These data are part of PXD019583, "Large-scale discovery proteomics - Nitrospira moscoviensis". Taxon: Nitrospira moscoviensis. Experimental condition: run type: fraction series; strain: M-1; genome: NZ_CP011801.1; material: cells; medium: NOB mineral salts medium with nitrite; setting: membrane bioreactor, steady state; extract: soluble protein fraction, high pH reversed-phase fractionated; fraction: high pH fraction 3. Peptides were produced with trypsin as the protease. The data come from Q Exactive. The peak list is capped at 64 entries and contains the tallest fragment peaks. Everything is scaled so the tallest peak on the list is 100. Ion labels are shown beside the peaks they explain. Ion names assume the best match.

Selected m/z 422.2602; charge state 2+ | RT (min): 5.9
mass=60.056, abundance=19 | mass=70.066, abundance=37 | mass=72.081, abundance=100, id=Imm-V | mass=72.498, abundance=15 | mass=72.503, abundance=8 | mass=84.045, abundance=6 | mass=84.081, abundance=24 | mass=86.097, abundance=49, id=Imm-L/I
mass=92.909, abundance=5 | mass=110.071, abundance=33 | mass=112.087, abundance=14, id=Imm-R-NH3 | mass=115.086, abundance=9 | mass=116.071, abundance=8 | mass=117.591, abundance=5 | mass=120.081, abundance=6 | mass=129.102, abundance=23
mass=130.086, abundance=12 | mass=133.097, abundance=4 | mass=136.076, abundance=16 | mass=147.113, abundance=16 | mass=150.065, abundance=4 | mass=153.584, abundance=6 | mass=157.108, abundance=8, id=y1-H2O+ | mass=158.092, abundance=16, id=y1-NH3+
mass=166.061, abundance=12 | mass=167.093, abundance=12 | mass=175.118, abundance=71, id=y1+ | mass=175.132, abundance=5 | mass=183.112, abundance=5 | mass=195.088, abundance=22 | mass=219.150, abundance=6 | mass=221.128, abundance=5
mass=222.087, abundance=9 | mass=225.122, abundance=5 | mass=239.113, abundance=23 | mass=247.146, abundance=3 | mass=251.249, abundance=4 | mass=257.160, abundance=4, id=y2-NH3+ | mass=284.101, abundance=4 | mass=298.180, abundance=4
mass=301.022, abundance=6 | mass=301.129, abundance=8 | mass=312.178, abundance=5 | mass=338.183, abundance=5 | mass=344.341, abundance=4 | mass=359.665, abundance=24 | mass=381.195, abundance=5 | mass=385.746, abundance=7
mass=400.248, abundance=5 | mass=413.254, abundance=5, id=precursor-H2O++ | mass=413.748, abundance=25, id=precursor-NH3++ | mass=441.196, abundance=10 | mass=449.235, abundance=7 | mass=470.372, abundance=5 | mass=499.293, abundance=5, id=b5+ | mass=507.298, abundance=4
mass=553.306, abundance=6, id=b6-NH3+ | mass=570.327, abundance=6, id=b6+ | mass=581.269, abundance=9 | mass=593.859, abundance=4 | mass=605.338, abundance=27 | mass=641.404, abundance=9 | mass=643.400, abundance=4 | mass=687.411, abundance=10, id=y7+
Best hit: RTGIAAVR (prob. 90%)
Source protein: Pyruvate, phosphate dikinase (ppdK, A0A0K2GF53)
Species: Nitrospira moscoviensis
Observed mass: 842.506 Da